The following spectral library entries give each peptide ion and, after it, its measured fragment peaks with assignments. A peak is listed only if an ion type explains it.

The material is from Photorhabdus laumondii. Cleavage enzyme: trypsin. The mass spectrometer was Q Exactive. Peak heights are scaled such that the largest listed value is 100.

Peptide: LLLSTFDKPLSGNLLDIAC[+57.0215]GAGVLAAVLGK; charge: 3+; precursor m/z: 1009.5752
227.176	100	b2
229.119	11	internal LD
249.127	8	internal TF
285.156	7	internal GNL
289.096	10	internal AC[+57.0215]G
300.156	25	internal DIA
317.219	46	y3
340.260	23	b3
342.203	13	internal LLD
355.233	7	internal VLAA
413.240	46	internal LDIA
416.287	22	y4
427.292	12	b4
487.325	26	y5
510.330	7	b5-H2O
558.367	27	y6
671.448	38	y7
685.375	8	b13-NH3++
693.885	25	b13++
750.428	31	b14++
770.518	13	y8
790.434	14	b7
827.537	59	y9
864.483	34	b16++
898.575	24	y10
918.538	13	b8
955.596	77	y11
1115.625	90	y12
1128.669	15	b10
1186.662	90	y13
1215.700	10	b11
1299.744	17	y14
1386.764	20	b13
1414.775	43	y15
1499.849	12	b14
1527.859	10	y16
1612.941	8	b15
1613.928	9	b15 13C
1727.961	18	b16
1841.051	7	b17
Conf.: 99%

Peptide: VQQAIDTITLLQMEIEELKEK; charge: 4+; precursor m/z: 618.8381
185.129	14	internal AI
187.145	90	internal TI-CO
197.129	13	internal TI-H2O
199.181	100	internal LL-CO
200.103	10	internal QA
201.124	15	internal ID-CO
211.108	14	b2-NH3
215.139	86	internal TI
217.083	9	internal DT
225.124	10	internal EI-H2O
227.176	52	internal LL
228.135	46	b2
229.119	9	internal ID
242.150	45	internal LQ
243.134	15	internal EI
257.125	16	internal QQ
258.146	13	y2-H2O
276.158	17	y2
300.156	11	internal AID
313.188	11	internal QAI
328.224	15	internal ITL
355.235	11	internal LLQ
356.191	29	b3
399.231	12	a4
404.253	21	y3
410.202	13	b4-NH3
427.230	48	b4
428.216	17	internal QAID
500.271	9	y8-H2O++
502.232	16	internal LQME
517.336	20	y4
540.316	29	b5
574.800	14	y9++
629.823	36	y10-H2O++
630.318	56	y10-NH3++
638.829	29	y10++
646.379	21	y5
655.343	22	b6
695.369	95	y11++
738.379	31	b7-H2O
751.912	38	y12++
756.390	44	b7
775.421	48	y6
802.436	91	y13++
858.977	10	y14++
888.507	44	y7
952.514	11	b9-H2O
1000.521	11	y8-NH3
1017.546	50	y8
1148.588	92	y9
1259.628	23	y10-NH3
1276.646	43	y10
1389.734	25	y11
Conf.: 99%

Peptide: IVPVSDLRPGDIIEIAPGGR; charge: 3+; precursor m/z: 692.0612
169.134	44	internal VP-CO
175.119	4	y1
185.165	39	a2
193.611	7	y4++
197.129	21	internal VP
199.180	2	internal II-CO
213.160	17	b2
215.139	4	internal IE-CO
227.175	1	internal II
229.129	2	y5++
243.134	4	internal IE
284.162	3	internal PVS
369.188	5	y4-NH3
386.215	25	y4
399.187	3	internal PVSD
457.252	20	y5
570.336	21	y6
621.343	20	y18+++
668.374	4	internal PVSDLR
675.875	3	y13++
699.379	22	y7
732.420	45	y14++
789.935	6	y15++
812.464	6	y8
824.444	3	y16-H2O++
833.450	83	y16++
882.985	27	y17++
922.505	2	y18-H2O++
923.009	4	y18-H2O++ 13C
925.546	10	y9
931.511	100	y18++
1194.649	6	y12
Conf.: 99%

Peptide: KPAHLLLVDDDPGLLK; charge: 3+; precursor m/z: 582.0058
129.102	18	y1-H2O
130.086	5	y1-NH3
147.113	9	y1
155.082	5	internal PG
185.165	11	internal LV-CO
187.108	3	internal VD-CO
187.144	4	y3++
199.181	6	internal LL-CO
209.103	2	internal AH
213.160	4	internal LV
215.103	5	internal VD
227.175	5	internal LL
231.061	2	internal DD
251.152	4	internal HL
260.197	11	y2
264.181	3	y5++
265.658	3	b5-NH3++
268.166	11	internal PGL
274.171	11	b5++
279.181	2	b3-H2O
306.156	7	internal PAH
322.196	5	b6-NH3++
330.713	34	b6++
346.088	3	internal DDD
378.742	2	b7-NH3++
381.250	8	internal PGLL
383.191	2	internal DPGL
387.255	29	b7++
417.225	5	b4-NH3
419.241	12	internal PAHL
430.302	9	y4
434.251	23	b4
436.790	5	b8++
445.157	2	internal VDDD
494.305	3	b9++
527.356	100	y5
530.307	5	b5-NH3
532.325	12	internal PAHLL
547.336	30	b5
609.331	2	b11++
632.425	4	a6
642.387	10	y6
643.392	11	b6-NH3
645.408	10	internal PAHLLL
660.419	37	b6
686.370	2	b13++
745.509	3	a7
756.481	4	b7-NH3
773.503	30	b7
872.435	50	y8
971.505	26	y9
1084.590	14	y10
1197.676	2	y11
Conf.: 99%

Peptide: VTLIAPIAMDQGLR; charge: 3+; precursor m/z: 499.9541
104.053	36	M immonium
141.102	5	internal AP-CO
157.134	1	internal IA-CO
158.093	4	y1-NH3
169.097	6	internal AP
173.129	27	a2
175.090	13	internal AM-CO
175.119	20	y1
183.114	8	b2-H2O
183.149	29	internal PI-CO
185.129	5	internal IA
187.144	9	internal TL-CO
197.129	3	internal TL-H2O
199.181	15	internal LI-CO
201.124	20	b2
203.085	6	internal AM
211.145	14	internal PI
215.139	14	internal TL
219.081	2	internal MD-CO
227.176	14	internal LI
237.146	1	y4++
244.093	3	internal DQ
247.075	6	internal MD
271.177	1	y2-NH3
282.181	17	internal IAP
288.203	3	y2
296.197	23	b3-H2O
301.116	2	internal DQG
310.214	3	internal TLI-H2O
314.207	9	b3
318.112	2	internal AMD
328.227	9	internal TLI
345.225	29	y3
353.219	4	internal APIA
360.179	5	y6++
395.266	3	internal LIAP
399.257	18	internal TLIA
399.298	3	a4
413.225	1	internal PIAM
427.293	12	b4
455.272	5	y4-H2O
456.257	13	y4-NH3
470.335	7	a5
473.284	75	y4
480.318	15	b5-H2O
498.329	38	b5
528.251	3	internal PIAMD
536.282	3	y10++
567.387	4	a6
570.297	2	y5-H2O
571.285	6	y5-NH3
577.371	8	b6-H2O
588.311	93	y5
595.383	19	b6
701.338	3	y6-H2O
702.326	3	y6-NH3
708.465	5	b7
719.351	71	y6
772.375	3	y7-H2O
779.504	4	b8
790.388	100	y7
903.472	15	y8
1000.526	27	y9
1071.563	11	y10
Conf.: 99%